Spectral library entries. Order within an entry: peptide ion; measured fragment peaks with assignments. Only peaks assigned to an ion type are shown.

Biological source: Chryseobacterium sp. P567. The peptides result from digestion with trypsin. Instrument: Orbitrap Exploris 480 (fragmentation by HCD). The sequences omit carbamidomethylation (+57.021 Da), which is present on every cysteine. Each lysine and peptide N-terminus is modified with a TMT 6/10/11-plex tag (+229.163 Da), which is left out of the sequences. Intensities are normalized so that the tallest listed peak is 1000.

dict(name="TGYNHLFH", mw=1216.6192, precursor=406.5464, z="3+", mz=[110.071,120.081,136.076,156.077,223.155,230.170,251.150,277.148,285.135,303.145,331.218,388.239,393.193,400.872,401.706,416.230,523.306,551.302,637.351,665.345,785.377], intensity=[1000,58,290,412,22,116,33,58,41,95,57,172,80,52,69,55,71,121,47,230,74], assignment=["imm H","imm F","imm Y","y1","internal HL-CO","intact tag","internal HL","y4^2","y2-H2O","y2","b1","b2","b5-NH3^2","precursor-NH3^3","b5^2","y3","a3","b3","a4","b4","b5-NH3"])
Conf.: 0.99

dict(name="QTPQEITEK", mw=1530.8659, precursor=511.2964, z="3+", mz=[197.128,215.139,226.119,230.170,355.161,358.229,376.276,431.281,441.266,459.276,487.308,505.318,588.356,606.366,656.393,684.387,719.449,785.435,796.403,813.429,848.491], intensity=[40,68,144,161,76,201,477,61,81,824,64,455,41,1000,76,374,154,143,53,563,91], assignment=["internal IT-H2O","internal IT","internal PQ","intact tag","internal PQE","b1","y1","a2","b2-H2O","b2","y2-H2O","y2","y3-H2O","y3","a4","b4","y4","a5","b5-NH3","b5","y5"])
Conf.: 0.99

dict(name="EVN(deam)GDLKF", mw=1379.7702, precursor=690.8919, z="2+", mz=[230.170,331.218,359.213,430.286,458.281,471.349,523.344,573.308,608.352,630.328,636.428,643.398,681.887,745.356,751.454,808.475,858.436,923.502,1022.570], intensity=[495,165,540,145,277,38,144,1000,184,41,529,67,72,442,42,786,77,442,217], assignment=["intact tag","a1","b1","a2","b2","internal LK","y2","b3","b7^2","b4","y3","internal GDLK","precursor-H2O^2","b5","y4","y5","b6","y6","y7"])
Conf.: 0.99

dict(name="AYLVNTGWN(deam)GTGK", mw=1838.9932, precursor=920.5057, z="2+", mz=[136.075,230.170,273.212,301.207,376.275,433.297,436.276,464.270,534.344,549.359,577.354,591.365,648.427,676.422,706.392,790.464,891.517,911.996,912.491,948.533,949.498,1050.539,1051.542,1134.613,1135.615,1147.553,1164.583,1165.585,1249.639,1263.650], intensity=[70,659,168,407,112,144,122,562,92,127,580,1000,54,352,438,196,87,136,166,101,157,104,108,55,74,56,138,193,125,70], assignment=["imm Y","intact tag","a1","b1","y1","y2","a2","b2","y3","a3","b3","y4","a4","b4","y5","b5","b6","precursor-NH3^2","precursor-NH3^2 iso1","b7","y7","y8","y8 iso1","b8","b8 iso1","y9-NH3","y9","y9 iso1","b9","y10"])
Conf.: 0.99